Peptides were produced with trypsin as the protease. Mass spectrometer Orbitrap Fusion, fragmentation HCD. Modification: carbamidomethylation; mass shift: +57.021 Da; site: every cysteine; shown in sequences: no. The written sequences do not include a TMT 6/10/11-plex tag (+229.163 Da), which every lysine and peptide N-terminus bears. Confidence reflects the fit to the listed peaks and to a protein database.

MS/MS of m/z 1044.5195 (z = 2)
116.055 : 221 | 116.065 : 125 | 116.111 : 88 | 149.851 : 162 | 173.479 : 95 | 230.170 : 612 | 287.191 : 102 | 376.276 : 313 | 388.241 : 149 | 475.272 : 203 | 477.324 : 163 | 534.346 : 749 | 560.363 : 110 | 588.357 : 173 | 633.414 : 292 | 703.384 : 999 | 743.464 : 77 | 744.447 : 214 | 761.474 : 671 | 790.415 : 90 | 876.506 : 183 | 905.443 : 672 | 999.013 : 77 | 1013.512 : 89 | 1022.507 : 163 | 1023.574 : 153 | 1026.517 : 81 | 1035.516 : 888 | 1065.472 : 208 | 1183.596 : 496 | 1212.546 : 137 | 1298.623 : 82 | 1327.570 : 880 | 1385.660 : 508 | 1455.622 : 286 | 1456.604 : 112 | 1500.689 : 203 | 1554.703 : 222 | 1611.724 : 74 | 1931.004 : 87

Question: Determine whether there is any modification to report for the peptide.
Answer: The answer is no.

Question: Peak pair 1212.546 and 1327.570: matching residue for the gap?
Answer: A gap of 115.024 fits aspartate (D), residue mass 115.027.

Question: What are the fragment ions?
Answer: 376.276: y1 +K, 477.324: y2 +T, 534.346: y3 +G, 633.414: y4 +V, 761.474: y5 +Q, 876.506: y6 +D, 1023.574: y7 +F, 1183.596: y8 +C, 1298.623: y9 +D, 1385.660: y10 +S, 1500.689: y11 +D, 287.191: b1 +G, 388.241: b2 +T, 475.272: b3 +S, 588.357: b4 +L, 703.384: b5 +D, 790.415: b6 +S, 905.443: b7 +D, 1065.472: b8 +C, 1212.546: b9 +F, 1327.570: b10 +D, 1455.622: b11 +Q, 1554.703: b12 +V, 1611.724: b13 +G, 743.464: y5-H2O, 744.447: y5-NH3, 560.363: a4, 1035.516: precursor-H2O^2, 230.170: cleaved tag

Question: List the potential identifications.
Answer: GTSLDSDCFDQVGTK
Reliability: 0.99